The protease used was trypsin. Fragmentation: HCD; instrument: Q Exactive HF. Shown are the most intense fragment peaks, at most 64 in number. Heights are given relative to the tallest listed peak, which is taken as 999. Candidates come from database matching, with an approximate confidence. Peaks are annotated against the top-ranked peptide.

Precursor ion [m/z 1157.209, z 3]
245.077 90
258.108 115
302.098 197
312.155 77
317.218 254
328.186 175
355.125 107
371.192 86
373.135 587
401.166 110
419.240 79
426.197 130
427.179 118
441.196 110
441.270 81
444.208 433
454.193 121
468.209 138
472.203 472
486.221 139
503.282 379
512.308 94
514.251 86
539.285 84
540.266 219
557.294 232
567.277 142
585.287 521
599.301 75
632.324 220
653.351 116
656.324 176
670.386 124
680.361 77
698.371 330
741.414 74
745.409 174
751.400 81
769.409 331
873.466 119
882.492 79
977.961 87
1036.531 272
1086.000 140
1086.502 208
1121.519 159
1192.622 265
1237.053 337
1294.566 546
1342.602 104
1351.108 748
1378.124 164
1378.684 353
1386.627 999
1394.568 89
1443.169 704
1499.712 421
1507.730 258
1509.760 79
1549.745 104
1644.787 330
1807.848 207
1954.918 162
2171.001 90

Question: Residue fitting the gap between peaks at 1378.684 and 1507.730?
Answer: The separation is 129.046, consistent with glutamate (E) at residue mass 129.043.

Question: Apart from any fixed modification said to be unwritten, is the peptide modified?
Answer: Yes, record carbamidomethylation on C11.

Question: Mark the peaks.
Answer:
m/z 317.218: y3 +GLK
m/z 503.282: y5 +GE
m/z 632.324: y6 +E
m/z 745.409: y7 +L
m/z 873.466: y8 +Q
m/z 1036.531: y9 +Y
m/z 1192.622: y11 +GV
m/z 1378.684: y13 +GE
m/z 1507.730: y14 +E
m/z 1644.787: y15 +H
m/z 1807.848: y16 +Y
m/z 1954.918: y17 +F
m/z 977.961: y17++
m/z 2171.001: y19 +SE
m/z 1086.000: y19++
m/z 1121.519: y20++ +A
m/z 1237.053: y22++ +C[+57.0215]A
m/z 1294.566: y23++ +D
m/z 1351.108: y24++ +L
m/z 1386.627: y25++ +A
m/z 1443.169: y26++ +L
m/z 1499.712: y27++ +L
m/z 258.108: b3 +AGE
m/z 373.135: b4 +D
m/z 472.203: b5 +V
m/z 585.287: b6 +L
m/z 698.371: b7 +L
m/z 769.409: b8 +A
m/z 882.492: b9 +L
m/z 1342.602: y24-NH3++
m/z 1378.124: y25-NH3++
m/z 355.125: b4-H2O
m/z 454.193: b5-H2O
m/z 567.277: b6-H2O
m/z 680.361: b7-H2O
m/z 751.400: b8-H2O
m/z 444.208: a5
m/z 557.294: a6
m/z 741.414: a8
m/z 245.077: internal ED
m/z 302.098: internal GED
m/z 328.186: internal DVL
m/z 371.192: internal QLE
m/z 401.166: internal GEDV
m/z 441.270: internal DVLL
m/z 1086.502: y19++ isotope

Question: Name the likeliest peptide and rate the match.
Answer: AGEDVLLALDC[+57.0215]AASEFYHEGEGVYQLEGEGLK
Confidence: 0.99